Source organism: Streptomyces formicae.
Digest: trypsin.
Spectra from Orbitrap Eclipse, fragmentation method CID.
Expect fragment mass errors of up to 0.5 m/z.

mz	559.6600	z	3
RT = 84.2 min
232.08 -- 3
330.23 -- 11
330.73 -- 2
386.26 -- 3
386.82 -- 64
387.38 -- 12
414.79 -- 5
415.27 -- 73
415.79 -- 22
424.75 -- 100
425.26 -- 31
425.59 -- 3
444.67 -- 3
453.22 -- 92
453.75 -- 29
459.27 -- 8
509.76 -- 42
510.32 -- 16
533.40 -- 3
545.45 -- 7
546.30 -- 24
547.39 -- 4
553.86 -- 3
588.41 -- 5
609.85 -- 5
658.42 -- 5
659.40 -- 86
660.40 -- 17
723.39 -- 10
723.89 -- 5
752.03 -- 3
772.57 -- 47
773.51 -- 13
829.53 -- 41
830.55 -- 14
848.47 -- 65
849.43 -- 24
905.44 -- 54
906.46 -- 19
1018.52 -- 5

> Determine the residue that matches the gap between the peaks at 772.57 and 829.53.
For a gap of 56.96, the match is glycine (G), with residue mass 57.02.

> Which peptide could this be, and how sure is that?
{"[TMTpro]-AGLILGPYENIGR": "99%"}

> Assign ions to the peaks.
232.08 y2+, 459.27 y4+, 588.41 y5+, 848.47 y7+, 424.75 y7++, 905.44 y8+, 453.22 y8++, 1018.52 y9+, 509.76 y9++, 546.30 b3+, 659.40 b4+, 330.23 b4++, 772.57 b5+, 386.82 b5++, 829.53 b6+, 545.45 b8++, 609.85 b9++, 723.39 b11++, 752.03 b12++, 415.27 b6++ or b2-H2O+, 553.86 precursor-H2O+++, 547.39 b3+ 13C, 660.40 b4+ 13C, 773.51 b5+ 13C, 830.55 b6+ 13C, 849.43 y7+ 13C, 906.46 y8+ 13C

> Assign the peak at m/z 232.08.
The ion y2+ gives the peak at m/z 232.08; it corresponds to the last 2 residues (GR), charge 1+.

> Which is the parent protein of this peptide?
Putative reductase (KY5_2208, A0A291Q6T4), residues 150 to 162.

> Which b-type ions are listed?
b3, b4, b5, b6, b8, b9, b11 and b12.

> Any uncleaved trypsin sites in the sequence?
None present.